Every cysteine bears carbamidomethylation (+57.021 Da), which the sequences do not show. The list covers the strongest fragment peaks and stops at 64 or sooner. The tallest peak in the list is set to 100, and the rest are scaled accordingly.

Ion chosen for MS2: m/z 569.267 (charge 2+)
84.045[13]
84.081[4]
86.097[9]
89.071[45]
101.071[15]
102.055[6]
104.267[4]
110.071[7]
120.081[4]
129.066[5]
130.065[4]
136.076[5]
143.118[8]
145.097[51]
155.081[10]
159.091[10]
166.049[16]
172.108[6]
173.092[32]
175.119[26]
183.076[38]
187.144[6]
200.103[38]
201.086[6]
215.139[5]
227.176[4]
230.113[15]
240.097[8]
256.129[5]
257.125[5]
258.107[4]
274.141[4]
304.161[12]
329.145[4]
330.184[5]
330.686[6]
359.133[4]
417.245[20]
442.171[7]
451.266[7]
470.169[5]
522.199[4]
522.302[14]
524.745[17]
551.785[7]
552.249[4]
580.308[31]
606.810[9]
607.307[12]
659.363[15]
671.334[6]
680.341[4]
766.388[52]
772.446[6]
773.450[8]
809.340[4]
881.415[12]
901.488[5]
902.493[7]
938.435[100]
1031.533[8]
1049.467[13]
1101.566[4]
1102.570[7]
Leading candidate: AQGDWYIER
ID confidence: 99%
Modified residues: none
Chemical formula: C51H72N14O16
Monoisotopic mass: 1136.5251 Da
Share of listed intensity explained: 53%
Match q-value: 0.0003
From protein: Nucleic acid-binding domain protein (PBR_2165, D8DWT7)
Neutral mass: 1136.519 Da
Residues the ladder does not order: A1-Q2
Peaks accounted for: {"938.435": "y(7)", "766.388": "y(5)", "183.076": "b(2)-NH3", "200.103": "b(2)", "580.308": "y(4)", "175.119": "y(1)", "417.245": "y(3)", "524.745": "y(8)-H2O^2", "101.071": "immonium Q", "84.045": "immonium E-H2O", "1049.467": "y(8)-NH3", "304.161": "y(2)", "881.415": "y(6)", "159.091": "immonium W", "86.097": "immonium L/I", "240.097": "b(3)-NH3", "172.108": "a(2)", "102.055": "immonium E", "136.076": "immonium Y", "257.125": "b(3)", "359.133": "int. GDW", "522.199": "int. GDWY"}
Probable second peptide in the scan: TATAEQAEEIHAYIR, 3+, precursor 568.29. Ions: b(2) 173.092, b(3) 274.141, y(3) 451.266, y(4) 522.302, y(5) 659.363, y(6) 772.446, y(7) 901.488, y(9) 1101.566

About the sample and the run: Biological source: Segatella baroniae B14. Prevotella bryantii B14 was grown anaerobically with or without monensin (ethanol vehicle control) and sampled over 72 h for label-free proteomics. The design compares monensin-treated and control cultures across time points, with triplicate cultures. Sample conditions: strain: B14; material: cells; medium: M2-B. Proteolysis: trypsin. MS instrument: Q Exactive HF | fragmentation: HCD.